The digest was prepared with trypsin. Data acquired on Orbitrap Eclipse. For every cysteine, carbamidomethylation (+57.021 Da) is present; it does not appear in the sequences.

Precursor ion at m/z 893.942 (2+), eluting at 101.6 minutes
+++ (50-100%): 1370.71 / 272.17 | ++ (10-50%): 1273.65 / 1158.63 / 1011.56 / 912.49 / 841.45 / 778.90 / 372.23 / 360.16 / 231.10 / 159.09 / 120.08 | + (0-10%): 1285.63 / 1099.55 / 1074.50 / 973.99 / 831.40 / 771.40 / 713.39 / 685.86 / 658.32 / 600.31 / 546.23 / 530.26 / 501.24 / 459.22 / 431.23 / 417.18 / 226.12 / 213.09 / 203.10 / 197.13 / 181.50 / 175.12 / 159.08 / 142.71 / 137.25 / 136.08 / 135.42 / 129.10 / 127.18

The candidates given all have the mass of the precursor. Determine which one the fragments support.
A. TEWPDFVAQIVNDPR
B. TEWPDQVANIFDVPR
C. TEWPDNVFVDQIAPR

A.

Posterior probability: 0.99
Ions assigned:
- 120.08: Imm-F
- 159.09: Imm-W
- 175.12: y1
- 203.10: a2
- 213.09: b2-H2O
- 231.10: b2
- 272.17: y2
- 360.16: PDF internal
- 417.18: b3
- 459.22: PDFV internal
- 501.24: y4
- 530.26: PDFVA internal
- 600.31: y5
- 658.32: PDFVAQ internal
- 685.86: y12 2+
- 713.39: y6
- 778.90: y13 2+
- 841.45: y7
- 912.49: y8
- 1011.56: y9
- 1074.50: b9
- 1158.63: y10
- 1273.65: y11
- 1370.71: y12